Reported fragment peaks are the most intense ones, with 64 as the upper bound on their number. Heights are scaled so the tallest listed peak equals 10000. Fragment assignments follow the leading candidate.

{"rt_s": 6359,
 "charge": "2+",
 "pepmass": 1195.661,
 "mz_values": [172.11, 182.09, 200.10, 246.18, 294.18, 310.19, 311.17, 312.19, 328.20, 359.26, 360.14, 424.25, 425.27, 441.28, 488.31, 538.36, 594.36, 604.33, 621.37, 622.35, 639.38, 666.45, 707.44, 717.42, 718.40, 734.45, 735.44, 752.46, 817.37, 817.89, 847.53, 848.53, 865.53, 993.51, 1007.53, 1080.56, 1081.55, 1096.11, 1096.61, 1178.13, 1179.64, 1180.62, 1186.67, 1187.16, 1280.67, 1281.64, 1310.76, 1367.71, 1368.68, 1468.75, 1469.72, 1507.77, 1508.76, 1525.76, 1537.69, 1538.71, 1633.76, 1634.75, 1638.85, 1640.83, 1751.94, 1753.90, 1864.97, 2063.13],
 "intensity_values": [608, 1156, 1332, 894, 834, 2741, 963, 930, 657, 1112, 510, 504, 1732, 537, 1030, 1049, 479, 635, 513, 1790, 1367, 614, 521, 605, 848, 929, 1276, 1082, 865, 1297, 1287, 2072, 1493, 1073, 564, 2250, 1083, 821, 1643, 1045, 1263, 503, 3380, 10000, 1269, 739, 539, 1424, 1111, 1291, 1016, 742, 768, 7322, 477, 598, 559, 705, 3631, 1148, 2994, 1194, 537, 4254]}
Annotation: 246.18 (y2 +VK) | 359.26 (y3 +I) | 488.31 (y4 +E) | 718.40 (y6 +TE) | 993.51 (y9 +GAF) | 1080.56 (y10 +S) | 1179.64 (y11 +V) | 1280.67 (y12 +T) | 1367.71 (y13 +S) | 1468.75 (y14 +T) | 1525.76 (y15 +G) | 1638.85 (y16 +I) | 1751.94 (y17 +L) | 2063.13 (y20 +PTI) | 1096.11 (y21(2+) +K) | 200.10 (b2 +QA) | 328.20 (b3 +K) | 639.38 (b6 +PTI) | 752.46 (b7 +L) | 1310.76 (b13) | 1507.77 (y15-18) | 1508.76 (y15-17) | 182.09 (b2-18) | 310.19 (b3-18) | 311.17 (b3-17) | 621.37 (b6-18) | 622.35 (b6-17) | 734.45 (b7-18) | 735.44 (b7-17) | 847.53 (b8-18) | 848.53 (b8-17) | 1007.53 (b20-18(2+)) | 172.11 (a2) | 1186.67 (parent-18(2+)) | 1187.16 (parent-17(2+)) | 294.18 (internal PTI-18) | 312.19 (internal PTI) | 360.14 (internal TEE) | 425.27 (internal PTIL) | 538.36 (internal PTILI) | 1096.61 (y21(2+) isotope)
Best hit: QAKPTILIGTSTVSGAFTEEIVK (secure)
Matched intensity: 80%
Bonds covered: 15 of 22
From protein: Malate dehydrogenase (BATR1942_12745, A0ABM5M063)
Stretches of unproven order: Q1-A2, P4-I6, G15-F17, T18-E19, V22-K23

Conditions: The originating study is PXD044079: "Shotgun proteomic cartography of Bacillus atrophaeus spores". Sample: Bacillus atrophaeus ATCC 9372. Shotgun proteomics was used to catalogue the proteome of Bacillus atrophaeus spores, a biological indicator used to test decontamination procedures. Four spore protein samples were analysed. Sample details: strain: ATCC 9372; material: spores; extract: SDS-PAGE single band, trypsin digest. Proteins were digested with trypsin. Instrument for these spectra: Q Exactive HF.